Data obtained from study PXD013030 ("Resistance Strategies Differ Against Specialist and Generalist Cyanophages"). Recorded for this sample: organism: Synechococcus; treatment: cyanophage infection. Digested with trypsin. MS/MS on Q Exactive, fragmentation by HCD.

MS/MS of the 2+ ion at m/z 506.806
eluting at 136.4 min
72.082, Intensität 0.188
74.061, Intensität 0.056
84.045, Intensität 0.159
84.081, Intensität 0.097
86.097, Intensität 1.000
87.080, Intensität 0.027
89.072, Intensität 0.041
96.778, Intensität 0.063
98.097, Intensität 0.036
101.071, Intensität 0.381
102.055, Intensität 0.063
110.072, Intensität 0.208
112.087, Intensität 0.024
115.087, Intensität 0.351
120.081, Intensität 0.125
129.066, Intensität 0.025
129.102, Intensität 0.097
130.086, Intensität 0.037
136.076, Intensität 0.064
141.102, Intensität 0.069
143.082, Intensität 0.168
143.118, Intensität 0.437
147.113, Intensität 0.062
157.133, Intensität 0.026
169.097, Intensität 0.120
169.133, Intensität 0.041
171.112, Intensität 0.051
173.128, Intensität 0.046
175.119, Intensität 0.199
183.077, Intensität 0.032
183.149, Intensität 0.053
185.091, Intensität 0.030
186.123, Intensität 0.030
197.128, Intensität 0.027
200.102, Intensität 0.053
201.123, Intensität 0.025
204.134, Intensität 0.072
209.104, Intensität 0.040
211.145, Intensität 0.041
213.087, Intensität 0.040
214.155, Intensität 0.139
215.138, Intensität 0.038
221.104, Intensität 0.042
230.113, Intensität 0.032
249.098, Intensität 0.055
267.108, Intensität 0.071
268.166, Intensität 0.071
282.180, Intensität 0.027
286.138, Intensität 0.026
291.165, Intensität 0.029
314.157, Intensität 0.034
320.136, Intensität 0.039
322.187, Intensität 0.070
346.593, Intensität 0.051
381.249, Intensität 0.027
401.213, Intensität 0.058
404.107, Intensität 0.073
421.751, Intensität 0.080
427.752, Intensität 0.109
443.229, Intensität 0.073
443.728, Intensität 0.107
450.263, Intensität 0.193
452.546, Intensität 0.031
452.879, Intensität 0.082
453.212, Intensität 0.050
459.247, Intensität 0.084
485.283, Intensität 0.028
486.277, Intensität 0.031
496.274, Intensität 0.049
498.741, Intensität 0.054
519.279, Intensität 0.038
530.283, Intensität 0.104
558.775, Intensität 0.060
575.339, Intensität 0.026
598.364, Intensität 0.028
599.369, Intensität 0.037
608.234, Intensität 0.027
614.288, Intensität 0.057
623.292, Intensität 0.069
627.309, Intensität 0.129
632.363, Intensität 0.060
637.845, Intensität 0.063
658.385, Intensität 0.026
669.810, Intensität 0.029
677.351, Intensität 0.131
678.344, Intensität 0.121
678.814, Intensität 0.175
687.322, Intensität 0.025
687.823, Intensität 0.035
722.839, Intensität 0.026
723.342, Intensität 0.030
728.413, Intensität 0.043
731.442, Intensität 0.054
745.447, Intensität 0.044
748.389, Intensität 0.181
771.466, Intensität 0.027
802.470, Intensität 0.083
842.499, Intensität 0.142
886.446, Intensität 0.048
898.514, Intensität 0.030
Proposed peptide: LPAVID[Carbamidomethyl]LSK (prob. 0.50) / [Carbamidomethyl]-LPAVIDLSK (prob. 0.05)
These differ only in where the modification sits.
Assignments under the best match:
147.113	y1
519.279	y4
632.363	y5
802.470	y7
450.263	y8^2
211.145	b2
282.180	b3
381.249	b4
129.102	y1-18
130.086	y1-17
183.149	a2
268.166	internal PAV
72.082	imm V
84.081	imm K-17
86.097	imm L/I